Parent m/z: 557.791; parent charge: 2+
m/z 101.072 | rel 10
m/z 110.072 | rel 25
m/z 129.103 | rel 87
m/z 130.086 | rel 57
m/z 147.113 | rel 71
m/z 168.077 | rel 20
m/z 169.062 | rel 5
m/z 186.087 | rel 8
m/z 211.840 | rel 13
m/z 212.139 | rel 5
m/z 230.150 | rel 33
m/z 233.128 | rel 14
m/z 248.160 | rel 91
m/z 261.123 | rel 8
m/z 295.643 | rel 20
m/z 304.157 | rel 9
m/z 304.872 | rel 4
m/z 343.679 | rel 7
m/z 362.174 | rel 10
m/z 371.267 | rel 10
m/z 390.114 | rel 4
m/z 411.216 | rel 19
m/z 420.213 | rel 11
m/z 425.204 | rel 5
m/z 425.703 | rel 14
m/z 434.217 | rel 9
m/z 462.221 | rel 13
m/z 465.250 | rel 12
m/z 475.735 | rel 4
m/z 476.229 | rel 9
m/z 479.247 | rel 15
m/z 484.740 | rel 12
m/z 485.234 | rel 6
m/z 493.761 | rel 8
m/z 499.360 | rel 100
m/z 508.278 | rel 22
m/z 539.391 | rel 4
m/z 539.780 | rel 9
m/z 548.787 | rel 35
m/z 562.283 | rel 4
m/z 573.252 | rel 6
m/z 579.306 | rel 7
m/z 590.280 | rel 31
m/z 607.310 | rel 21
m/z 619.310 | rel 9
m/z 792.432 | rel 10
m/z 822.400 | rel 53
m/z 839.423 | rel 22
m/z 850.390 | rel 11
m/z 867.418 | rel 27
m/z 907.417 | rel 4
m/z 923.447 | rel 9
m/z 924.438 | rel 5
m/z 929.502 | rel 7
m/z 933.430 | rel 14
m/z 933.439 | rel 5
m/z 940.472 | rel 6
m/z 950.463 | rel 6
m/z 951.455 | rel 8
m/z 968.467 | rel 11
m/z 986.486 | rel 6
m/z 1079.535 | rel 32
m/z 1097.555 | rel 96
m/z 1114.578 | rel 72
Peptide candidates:
1) QGHRQPYTK: 0.99
Modified residues: none
Molecular formula: C48H75N17O14
Intensity explained: 69%
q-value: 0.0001
Source protein: Large ribosomal subunit protein bL21 (rplU, P26908)
Position in protein: 86-94
Precursor neutral mass: 1113.567 Da
Peak identities:
a1+: 101.072
Imm-H: 110.072
y1-H2O+: 129.103
y1-NH3+: 130.086
y1+: 147.113
b2-H2O+: 168.077
b2-NH3+: 169.062
b2+: 186.087
y2-H2O+: 230.150
int(PY-CO): 233.128
y2+: 248.160
int(PY): 261.123
b5-NH3++: 295.643
b5++: 304.157
b6-H2O++: 343.679
int(PYT): 362.174
y3+: 411.216
b7-H2O++: 425.204
b7-NH3++: 425.703
b7++: 434.217
b4-NH3+: 462.221
y7++: 465.250
b8-H2O++: 475.735
b8-NH3++: 476.229
b4+: 479.247
b8++: 484.740
y8++: 493.761
y4+: 508.278
p-H2O++: 548.787
b5-NH3+: 590.280
b5+: 607.310
y5-NH3+: 619.310
y6+: 792.432
a7+: 839.423
b7-NH3+: 850.390
b7+: 867.418
y7+: 929.502
a8+: 940.472
b8-H2O+: 950.463
b8-NH3+: 951.455
b8+: 968.467
p+: 1114.578

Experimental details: The sample was sourced from Bacillus subtilis subsp. subtilis str. 168. The sample: strain: 168. Peptides were produced with trypsin as the protease. What were the spectra measured on? Q Exactive.